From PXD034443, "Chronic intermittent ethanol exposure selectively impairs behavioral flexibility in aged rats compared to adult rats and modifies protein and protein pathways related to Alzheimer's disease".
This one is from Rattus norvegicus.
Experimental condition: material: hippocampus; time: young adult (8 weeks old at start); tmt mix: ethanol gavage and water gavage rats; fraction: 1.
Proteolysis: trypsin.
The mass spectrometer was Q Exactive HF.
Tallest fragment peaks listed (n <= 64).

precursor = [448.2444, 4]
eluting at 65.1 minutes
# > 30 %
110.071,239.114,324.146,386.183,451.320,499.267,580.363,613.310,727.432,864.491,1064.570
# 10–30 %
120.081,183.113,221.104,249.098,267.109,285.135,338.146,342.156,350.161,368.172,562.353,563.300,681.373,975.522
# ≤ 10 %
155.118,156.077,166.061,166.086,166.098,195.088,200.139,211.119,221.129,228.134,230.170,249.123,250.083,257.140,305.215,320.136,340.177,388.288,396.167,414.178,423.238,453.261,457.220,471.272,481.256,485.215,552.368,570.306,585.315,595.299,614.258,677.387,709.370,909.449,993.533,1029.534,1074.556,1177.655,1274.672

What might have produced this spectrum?
- HTFLNIAEHFEK(tmtpro) 99%

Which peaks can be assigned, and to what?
{"Imm-H": 110.071, "Imm-F": 120.081, "internal LN-CO": 200.139, "a2": 211.119, "b2-H2O": 221.104, "internal TF-CO": 221.129, "internal LN": 228.134, "b2": 239.114, "internal EH-H2O": 249.098, "internal TF": 249.123, "internal HF-CO": 257.140, "internal EH": 267.109, "internal HF": 285.135, "intact tag": 305.215, "internal AEH-H2O": 320.136, "internal AEH": 338.146, "b3-H2O": 368.172, "b3": 386.183, "internal EHF-H2O": 396.167, "internal EHF": 414.178, "y1": 451.320, "a4": 471.272, "b4-H2O": 481.256, "internal AEHF": 485.215, "b4": 499.267, "y2-H2O": 562.353, "y2": 580.363, "a5": 585.315, "b5-H2O": 595.299, "b5": 613.310, "b6-NH3": 709.370, "y3": 727.432, "y4": 864.491, "b8-NH3": 909.449, "y5-H2O": 975.522, "y5": 993.533, "y6": 1064.570, "y7": 1177.655, "y8-NH3": 1274.672}

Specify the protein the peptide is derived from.
Exocyst complex component 2 (Exoc2, O54921), residues 724 to 735.

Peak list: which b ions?
b2, b3, b4 and b5.

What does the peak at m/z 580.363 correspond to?
At m/z 580.363: y2, corresponding to the last 2 residues (EK), charge 1+.

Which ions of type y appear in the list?
y1, y2, y3, y4, y5, y6 and y7.